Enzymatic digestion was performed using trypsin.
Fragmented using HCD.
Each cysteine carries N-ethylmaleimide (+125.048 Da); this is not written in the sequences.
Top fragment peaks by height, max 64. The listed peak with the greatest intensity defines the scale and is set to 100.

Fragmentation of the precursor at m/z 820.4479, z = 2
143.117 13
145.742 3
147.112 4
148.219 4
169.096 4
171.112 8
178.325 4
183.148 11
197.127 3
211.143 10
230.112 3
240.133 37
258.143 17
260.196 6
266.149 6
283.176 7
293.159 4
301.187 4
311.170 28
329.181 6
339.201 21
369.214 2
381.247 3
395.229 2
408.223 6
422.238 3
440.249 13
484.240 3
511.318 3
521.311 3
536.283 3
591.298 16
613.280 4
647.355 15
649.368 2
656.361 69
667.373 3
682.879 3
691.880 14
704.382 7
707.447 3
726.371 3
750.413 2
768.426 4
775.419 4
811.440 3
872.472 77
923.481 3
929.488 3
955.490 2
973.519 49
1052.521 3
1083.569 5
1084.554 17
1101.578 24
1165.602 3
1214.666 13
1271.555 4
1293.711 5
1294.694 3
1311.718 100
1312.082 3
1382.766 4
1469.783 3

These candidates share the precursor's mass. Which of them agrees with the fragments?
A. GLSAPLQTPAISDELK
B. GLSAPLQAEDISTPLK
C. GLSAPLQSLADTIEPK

GLSAPLQTPAISDELK, choice A. Number of matched b and y ions: 19 for A, 14 for B and 13 for C.

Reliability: almost certain, 99%
Fragment assignments: 147.112 is y1, 260.196 is y2, 591.298 is y5, 704.382 is y6, 775.419 is y7, 872.472 is y8, 973.519 is y9, 1101.578 is y10, 1214.666 is y11, 1311.718 is y12, 656.361 is y12^2+, 1382.766 is y13, 691.880 is y13^2+, 1469.783 is y14, 171.112 is b2, 258.143 is b3, 329.181 is b4, 667.373 is b7, 768.426 is b8, 1083.569 is y10-H2O, 1084.554 is y10-NH3, 1293.711 is y12-H2O, 1294.694 is y12-NH3, 647.355 is y12-H2O^2+, 682.879 is y13-H2O^2+, 240.133 is b3-H2O, 311.170 is b4-H2O, 408.223 is b5-H2O, 521.311 is b6-H2O, 649.368 is b7-H2O, 750.413 is b8-H2O, 143.117 is a2, 301.187 is a4, 811.440 is parent-H2O^2+, 169.096 is internal-AP, 183.148 is internal-PL-CO, 211.143 is internal-PL, 230.112 is internal-QT, 339.201 is internal-PLQ, 369.214 is internal-LSAP, 440.249 is internal-PLQT, 484.240 is internal-PAISD, 613.280 is internal-PAISDE